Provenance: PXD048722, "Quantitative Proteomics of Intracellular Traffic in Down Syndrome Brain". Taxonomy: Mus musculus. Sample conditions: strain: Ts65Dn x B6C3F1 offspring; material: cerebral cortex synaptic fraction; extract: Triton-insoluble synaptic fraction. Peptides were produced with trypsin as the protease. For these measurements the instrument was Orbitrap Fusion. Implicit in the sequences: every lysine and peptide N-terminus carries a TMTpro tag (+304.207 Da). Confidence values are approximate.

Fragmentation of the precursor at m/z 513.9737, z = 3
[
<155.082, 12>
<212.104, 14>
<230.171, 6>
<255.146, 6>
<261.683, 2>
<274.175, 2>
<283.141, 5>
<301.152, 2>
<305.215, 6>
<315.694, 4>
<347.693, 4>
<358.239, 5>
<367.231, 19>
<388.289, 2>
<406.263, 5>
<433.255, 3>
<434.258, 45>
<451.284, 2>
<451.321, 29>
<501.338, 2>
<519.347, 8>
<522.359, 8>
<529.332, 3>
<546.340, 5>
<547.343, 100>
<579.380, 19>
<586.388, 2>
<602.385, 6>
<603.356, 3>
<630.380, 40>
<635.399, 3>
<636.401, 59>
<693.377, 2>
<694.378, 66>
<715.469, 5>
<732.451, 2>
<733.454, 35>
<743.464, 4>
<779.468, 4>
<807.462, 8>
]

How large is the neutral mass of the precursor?
The value is 1538.899 Da, the product of (m/z − 1.00728) and 3.

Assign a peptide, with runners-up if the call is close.
ELM(+15.99)IPGGAK
Assignment confidence: 99%

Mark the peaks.
- b2, 547.34
- b3, 694.38
- y4, 636.40
- b1, 434.26
- b3-CH4SO, 630.38
- y5, 733.45
- y1, 451.32
- y5++, 367.23
- y3, 579.38
- internal PGG, 212.10
- internal PG, 155.08
- b4, 807.46
- y2, 522.36
- a2, 519.35
- whole tag, 305.22
- a1, 406.26
- internal PGGA, 283.14
- b4-CH4SO, 743.46
- a4, 779.47
- b2-H2O, 529.33
- y2++, 261.68

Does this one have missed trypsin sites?
None.

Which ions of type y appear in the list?
y1, y2, y3, y4 and y5.

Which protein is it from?
Dihydropyrimidinase-related protein 5 (Dpysl5, Q9EQF6), residues 41 to 49.

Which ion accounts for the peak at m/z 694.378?
Ion: b3. m/z: 694.378. Corresponds to the first 3 residues (ELM), charge 1+.